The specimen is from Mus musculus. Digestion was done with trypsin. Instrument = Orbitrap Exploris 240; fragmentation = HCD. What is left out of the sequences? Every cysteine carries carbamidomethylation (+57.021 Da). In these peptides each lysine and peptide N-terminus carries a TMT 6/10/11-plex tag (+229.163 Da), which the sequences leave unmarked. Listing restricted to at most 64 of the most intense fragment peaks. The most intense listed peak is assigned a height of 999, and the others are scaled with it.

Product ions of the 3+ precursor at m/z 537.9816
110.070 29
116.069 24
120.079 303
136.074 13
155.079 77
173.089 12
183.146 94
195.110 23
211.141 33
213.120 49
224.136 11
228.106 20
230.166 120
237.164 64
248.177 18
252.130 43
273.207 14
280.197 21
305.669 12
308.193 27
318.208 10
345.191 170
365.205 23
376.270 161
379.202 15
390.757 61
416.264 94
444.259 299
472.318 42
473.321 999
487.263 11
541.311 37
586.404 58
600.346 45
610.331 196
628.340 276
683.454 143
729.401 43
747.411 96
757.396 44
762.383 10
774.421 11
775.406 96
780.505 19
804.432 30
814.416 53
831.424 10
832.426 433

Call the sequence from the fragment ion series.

The precursor at m/z 537.9816, charge 3+, has a neutral mass of 1610.923 Da.

y series | from C-terminus | start H2O + H+ (19.018):
y1 376.270: +357.252 = K(+229.16)
y2 473.321: +97.051 = P
y3 586.404: +113.083 = L/I
y4 683.454: +97.050 = P
y5 780.505: +97.051 = P
Difference between MH+ and the last y ion: 831.43 = an unread stretch

Take a proton (1.007) as the start and read the b series from the N-terminus:
b1 345.191: +344.184 = D with the terminal +229.16
b2 444.259: +99.068 = V
b3 541.311: +97.052 = P
b4 628.340: +87.029 = S
b5 775.406: +147.066 = F
b6 832.426: +57.020 = G

The matching peptide is DVPSFGPPIPK; 1610.944 Da is its calculated mass. Caveat: nothing in these steps tells L from I.

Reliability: very high
Ions assigned: 120.079: imm F, 155.079: internal-GP, 183.146: internal-PI-CO, 195.110: internal-PP, 211.141: internal-PI, 230.166: cleaved tag, 237.164: y2++, 252.130: internal-GPP, 308.193: internal-PPI, 345.191: b1, 376.270: y1, 390.757: y5++, 416.264: a2, 444.259: b2, 473.321: y2, 541.311: b3, 586.404: y3, 600.346: a4, 610.331: b4-H2O, 628.340: b4, 683.454: y4, 747.411: a5, 757.396: b5-H2O, 775.406: b5, 780.505: y5, 804.432: a6, 814.416: b6-H2O, 832.426: b6